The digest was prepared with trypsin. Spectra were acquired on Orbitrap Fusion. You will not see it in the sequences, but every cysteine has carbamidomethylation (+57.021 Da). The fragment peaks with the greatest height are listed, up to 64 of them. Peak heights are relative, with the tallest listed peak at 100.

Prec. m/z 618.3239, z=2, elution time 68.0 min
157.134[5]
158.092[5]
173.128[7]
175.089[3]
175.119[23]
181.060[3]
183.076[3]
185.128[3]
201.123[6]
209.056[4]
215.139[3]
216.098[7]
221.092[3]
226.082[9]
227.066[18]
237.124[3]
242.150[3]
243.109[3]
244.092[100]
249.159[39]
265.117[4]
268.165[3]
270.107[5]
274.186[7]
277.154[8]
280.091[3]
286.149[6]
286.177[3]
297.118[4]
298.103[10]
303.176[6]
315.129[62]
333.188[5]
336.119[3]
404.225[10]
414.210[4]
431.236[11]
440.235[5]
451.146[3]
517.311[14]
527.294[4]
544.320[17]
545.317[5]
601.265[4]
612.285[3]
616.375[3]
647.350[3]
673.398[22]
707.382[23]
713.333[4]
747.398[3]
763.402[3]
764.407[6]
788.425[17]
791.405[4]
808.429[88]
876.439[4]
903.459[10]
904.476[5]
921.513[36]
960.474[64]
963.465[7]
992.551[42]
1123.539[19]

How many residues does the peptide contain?
Number of residues: 10.

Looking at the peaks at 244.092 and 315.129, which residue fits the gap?
Between the peaks lies a gap of 71.037, matching alanine (A), for which the residue mass is 71.037.

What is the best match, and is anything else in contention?
DQAITYLQQR, probability 0.99

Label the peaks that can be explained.
175.119 (y1), 303.176 (y2), 431.236 (y3), 544.320 (y4), 707.382 (y5), 808.429 (y6), 921.513 (y7), 992.551 (y8), 244.092 (b2), 315.129 (b3), 158.092 (y1-NH3), 286.149 (y2-NH3), 414.210 (y3-NH3), 527.294 (y4-NH3), 791.405 (y6-NH3), 226.082 (b2-H2O), 227.066 (b2-NH3), 297.118 (b3-H2O), 298.103 (b3-NH3), 216.098 (a2), 157.134 (int. AI-CO), 185.128 (int. AI), 215.139 (int. IT), 237.124 (int. TY-CO), 242.150 (int. LQ), 249.159 (int. YL-CO), 265.117 (int. TY), 268.165 (int. AIT-H2O), 277.154 (int. YL), 286.177 (int. AIT)

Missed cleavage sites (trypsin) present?
No.

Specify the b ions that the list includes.
b2 and b3.

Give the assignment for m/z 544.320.
Identity of m/z 544.320: y4 - the last 4 residues (LQQR), charge 1+.